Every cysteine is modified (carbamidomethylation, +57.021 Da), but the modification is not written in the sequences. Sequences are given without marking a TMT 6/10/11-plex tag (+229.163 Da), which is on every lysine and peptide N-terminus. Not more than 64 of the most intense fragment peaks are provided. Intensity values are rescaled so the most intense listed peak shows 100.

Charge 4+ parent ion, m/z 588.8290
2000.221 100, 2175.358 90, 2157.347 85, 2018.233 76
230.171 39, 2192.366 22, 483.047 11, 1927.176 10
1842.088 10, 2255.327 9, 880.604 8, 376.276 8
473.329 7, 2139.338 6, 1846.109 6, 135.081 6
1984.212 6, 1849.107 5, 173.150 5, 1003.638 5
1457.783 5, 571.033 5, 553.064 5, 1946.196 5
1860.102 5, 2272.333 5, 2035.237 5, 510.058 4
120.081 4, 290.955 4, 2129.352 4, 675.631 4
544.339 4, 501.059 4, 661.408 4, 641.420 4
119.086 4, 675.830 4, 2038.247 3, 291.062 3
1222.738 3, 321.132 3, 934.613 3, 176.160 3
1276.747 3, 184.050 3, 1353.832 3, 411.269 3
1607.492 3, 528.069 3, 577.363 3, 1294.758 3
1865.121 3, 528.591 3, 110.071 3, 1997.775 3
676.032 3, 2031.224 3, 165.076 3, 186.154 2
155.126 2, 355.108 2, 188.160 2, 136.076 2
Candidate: SFKLS[Phospho]GFS[Phospho]FKK, good
Mods: phosphorylation on S5 and phosphorylation on S8; Monoisotopic mass: 2351.2867 Da; Matched intensity: 11%; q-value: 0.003; Taxon: Homo sapiens; Measured neutral mass: 2351.287 Da
Annotation:
ion	m/z
intact tag	230.171
y(3)+	880.604
y(1)+	376.276
b(5)-H3PO4+	1003.638
imm. F	120.081
b(4)+	934.613
b(3)++	411.269
y(6)-H3PO4++	577.363

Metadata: Organism of origin: Homo sapiens. Conditions of this sample: strain: iPSC line with NKX2-1 GFP and SFTPC tdTomato reporters; material: iPSC-derived alveolar epithelial type 2 cells; genotype: doxycycline-inducible KRAS G12D in AAVS1; extract: phosphopeptide enrichment; tmt mix: doxycycline vs vehicle. The digestion used trypsin. Acquisition instrument: Q Exactive HF-X. Note that fragments of known charge are reported as if singly charged.